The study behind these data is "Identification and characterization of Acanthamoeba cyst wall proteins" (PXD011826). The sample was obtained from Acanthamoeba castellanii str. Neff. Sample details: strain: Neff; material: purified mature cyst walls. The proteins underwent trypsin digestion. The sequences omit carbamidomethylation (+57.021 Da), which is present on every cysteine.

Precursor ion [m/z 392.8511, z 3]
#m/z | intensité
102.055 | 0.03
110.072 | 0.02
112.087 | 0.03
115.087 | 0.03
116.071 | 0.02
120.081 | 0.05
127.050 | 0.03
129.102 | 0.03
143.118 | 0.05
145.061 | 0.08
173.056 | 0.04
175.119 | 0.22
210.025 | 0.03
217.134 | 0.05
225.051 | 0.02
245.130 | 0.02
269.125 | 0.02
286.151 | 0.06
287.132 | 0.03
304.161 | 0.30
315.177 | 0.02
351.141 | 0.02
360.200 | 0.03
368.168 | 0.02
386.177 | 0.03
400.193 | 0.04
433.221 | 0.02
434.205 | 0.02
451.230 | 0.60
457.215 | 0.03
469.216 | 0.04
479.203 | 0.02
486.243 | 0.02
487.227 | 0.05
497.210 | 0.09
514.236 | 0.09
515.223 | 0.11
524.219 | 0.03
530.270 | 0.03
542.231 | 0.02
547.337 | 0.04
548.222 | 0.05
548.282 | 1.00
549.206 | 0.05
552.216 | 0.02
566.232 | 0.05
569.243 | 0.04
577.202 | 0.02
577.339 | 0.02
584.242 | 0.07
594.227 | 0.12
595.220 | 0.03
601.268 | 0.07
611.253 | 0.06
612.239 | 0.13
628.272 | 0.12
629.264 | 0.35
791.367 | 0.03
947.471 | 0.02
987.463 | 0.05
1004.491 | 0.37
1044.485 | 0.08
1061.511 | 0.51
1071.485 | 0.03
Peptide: DGGRENPFER
Assignment confidence: 99%
PTMs: none; Chemical formula: C48H73N17O18; Monoisotopic mass: 1175.5319 Da; Error: -0.4 ppm; Bonds covered: 9 of 9; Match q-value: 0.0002; From protein: Choice-of-anchor A domain-containing protein (ACA1_164810, L8GRM4); Protein positions: 188-197; Species: Acanthamoeba castellanii; Measured neutral mass: 1175.531 Da; Residues the ladder does not order: none
Peak identities:
  175.119 y1
  304.161 y2
  451.230 y3
  548.282 y4
  791.367 y6
  947.471 y7
  1004.491 y8
  1061.511 y9
  173.056 b2
  386.177 b4
  515.223 b5
  629.264 b6
  286.151 y2-18
  287.132 y2-17
  433.221 y3-18
  434.205 y3-17
  530.270 y4-18
  987.463 y8-17
  1044.485 y9-17
  368.168 b4-18
  497.210 b5-18
  611.253 b6-18
  612.239 b6-17
  145.061 a2
  487.227 a5
  601.268 a6
  217.134 internal PF-28
  245.130 internal PF
  400.193 internal REN
  457.215 internal GREN
  102.055 Imm-E
  112.087 Imm-R-17
  120.081 Imm-F